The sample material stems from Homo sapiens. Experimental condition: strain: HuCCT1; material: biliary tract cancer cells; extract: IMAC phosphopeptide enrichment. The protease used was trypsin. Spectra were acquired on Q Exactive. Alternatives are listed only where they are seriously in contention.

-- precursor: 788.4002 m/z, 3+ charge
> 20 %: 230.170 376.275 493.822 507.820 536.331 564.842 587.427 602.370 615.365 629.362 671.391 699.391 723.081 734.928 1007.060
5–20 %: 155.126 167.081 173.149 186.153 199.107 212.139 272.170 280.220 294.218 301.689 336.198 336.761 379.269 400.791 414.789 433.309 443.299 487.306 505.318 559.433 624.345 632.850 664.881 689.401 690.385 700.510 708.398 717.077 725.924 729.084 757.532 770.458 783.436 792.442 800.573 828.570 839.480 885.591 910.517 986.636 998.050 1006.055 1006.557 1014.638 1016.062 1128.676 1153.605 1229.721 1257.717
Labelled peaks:
376.275 y1 +K[+229.1629]
505.318 y2 +E
602.370 y3 +P
301.689 y3++
587.427 b1 +[+229.1629]-K[+229.1629]
294.218 b1++
700.510 b2 +L
757.532 b3 +G
379.269 b3++
828.570 b4 +A
414.789 b4++
885.591 b5 +G
443.299 b5++
1014.638 b6 +E
507.820 b6++
536.331 b7++ +G
1128.676 b8 +G
564.842 b8++
1257.717 b9 +E
629.362 b9++
664.881 b10++ +A
487.306 y2-H2O
671.391 y4-H3PO4
336.198 y4-H3PO4++
770.458 y5-H3PO4
699.391 b11-H3PO4++
559.433 a1
800.573 a4
986.636 a6
1229.721 a9
230.170 tag ion
Putative peptide: [+229.1629]-K[+229.1629]LGAGEGGEAS[+79.9663]VS[+79.9663]PEK[+229.1629] (prob. 0.99)
Modifications: a TMT 6/10/11-plex tag on the N-terminus, a TMT 6/10/11-plex tag on K1, phosphorylation on S11, phosphorylation on S13 and a TMT 6/10/11-plex tag on K16 | Elemental formula: C87[13C]12H168N21[15N]3O37P2 | Calculated mass: 2362.1791 Da | Precursor error: -0.1 ppm | Cleavages seen: 13 of 15 | Protein match: Treacle protein (TCOF1, Q13428) | Taxon: Homo sapiens | Residues the ladder does not order: S11-S13